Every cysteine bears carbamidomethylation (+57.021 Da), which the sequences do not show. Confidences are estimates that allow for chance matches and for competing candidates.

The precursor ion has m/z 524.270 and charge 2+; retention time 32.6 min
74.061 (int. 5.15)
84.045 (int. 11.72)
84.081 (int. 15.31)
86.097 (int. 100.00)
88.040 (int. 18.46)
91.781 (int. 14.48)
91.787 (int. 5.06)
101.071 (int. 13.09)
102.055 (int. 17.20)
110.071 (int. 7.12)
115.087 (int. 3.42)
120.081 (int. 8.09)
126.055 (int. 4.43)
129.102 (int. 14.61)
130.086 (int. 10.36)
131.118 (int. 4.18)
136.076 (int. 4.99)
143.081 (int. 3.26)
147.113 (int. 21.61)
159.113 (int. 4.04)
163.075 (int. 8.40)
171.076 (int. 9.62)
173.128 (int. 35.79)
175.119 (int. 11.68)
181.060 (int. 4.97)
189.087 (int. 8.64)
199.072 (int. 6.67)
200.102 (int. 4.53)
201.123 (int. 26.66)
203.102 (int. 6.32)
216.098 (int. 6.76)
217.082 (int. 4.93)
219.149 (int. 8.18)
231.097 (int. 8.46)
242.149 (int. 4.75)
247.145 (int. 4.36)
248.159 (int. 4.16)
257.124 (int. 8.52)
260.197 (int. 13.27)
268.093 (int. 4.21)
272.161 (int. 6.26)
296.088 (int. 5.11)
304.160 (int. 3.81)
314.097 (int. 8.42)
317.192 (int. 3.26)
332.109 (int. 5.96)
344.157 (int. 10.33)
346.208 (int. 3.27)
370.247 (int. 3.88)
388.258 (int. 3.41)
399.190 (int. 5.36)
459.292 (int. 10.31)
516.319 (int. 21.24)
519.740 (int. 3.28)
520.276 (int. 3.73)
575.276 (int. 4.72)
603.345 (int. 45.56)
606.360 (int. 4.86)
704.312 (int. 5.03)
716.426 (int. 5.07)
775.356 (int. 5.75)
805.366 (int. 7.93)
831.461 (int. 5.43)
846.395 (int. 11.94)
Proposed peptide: ESDLSGAQIK 99%
Mods: none; Explained intensity: 69%; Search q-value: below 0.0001; From protein: Lamin-B1 (Lmnb1, P14733); Neutral mass: 1046.525 Da; Residues the ladder does not order: E1-S2
Peak assignments:
74.061 (int. 5.15) [?]
84.045 (int. 11.72) [E-18 immonium]
84.081 (int. 15.31) [K-17 immonium]
86.097 (int. 100.00) [L/I immonium]
88.040 (int. 18.46) [D immonium]
91.781 (int. 14.48) [?]
91.787 (int. 5.06) [?]
101.071 (int. 13.09) [Q immonium]
102.055 (int. 17.20) [a1]
110.071 (int. 7.12) [?]
115.087 (int. 3.42) [?]
120.081 (int. 8.09) [?]
126.055 (int. 4.43) [?]
129.102 (int. 14.61) [y1-18]
130.086 (int. 10.36) [y1-17]
131.118 (int. 4.18) [?]
136.076 (int. 4.99) [?]
143.081 (int. 3.26) [?]
147.113 (int. 21.61) [y1]
159.113 (int. 4.04) [?]
163.075 (int. 8.40) [?]
171.076 (int. 9.62) [?]
173.128 (int. 35.79) [internal LS-28]
175.119 (int. 11.68) [?]
181.060 (int. 4.97) [?]
189.087 (int. 8.64) [a2]
199.072 (int. 6.67) [b2-18]
200.102 (int. 4.53) [internal AQ]
201.123 (int. 26.66) [internal LS]
203.102 (int. 6.32) [?]
216.098 (int. 6.76) [internal SGA]
217.082 (int. 4.93) [b2]
219.149 (int. 8.18) [?]
231.097 (int. 8.46) [?]
242.149 (int. 4.75) [internal QI]
247.145 (int. 4.36) [?]
248.159 (int. 4.16) [?]
257.124 (int. 8.52) [internal GAQ]
260.197 (int. 13.27) [y2]
268.093 (int. 4.21) [?]
272.161 (int. 6.26) [?]
296.088 (int. 5.11) [?]
304.160 (int. 3.81) [?]
314.097 (int. 8.42) [b3-18]
317.192 (int. 3.26) [?]
332.109 (int. 5.96) [b3]
344.157 (int. 10.33) [internal SGAQ]
346.208 (int. 3.27) [?]
370.247 (int. 3.88) [y3-18]
388.258 (int. 3.41) [y3]
399.190 (int. 5.36) [?]
459.292 (int. 10.31) [y4]
516.319 (int. 21.24) [y5]
519.740 (int. 3.28) [?]
520.276 (int. 3.73) [?]
575.276 (int. 4.72) [?]
603.345 (int. 45.56) [y6]
606.360 (int. 4.86) [?]
704.312 (int. 5.03) [?]
716.426 (int. 5.07) [y7]
775.356 (int. 5.75) [?]
805.366 (int. 7.93) [?]
831.461 (int. 5.43) [y8]
846.395 (int. 11.94) [?]

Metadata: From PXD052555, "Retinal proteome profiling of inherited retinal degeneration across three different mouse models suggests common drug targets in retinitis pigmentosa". The sample was sourced from Mus musculus. The sample: material: retina; genotype: Pde6b rd10 homozygous; health: retinitis pigmentosa model; time: postnatal day 38; setting: dark rearing to postnatal day 28, then cyclic light rearing for 9 days; sex: female. Proteolytic enzyme: trypsin. Note that the data were acquired on Q Exactive with HCD fragmentation.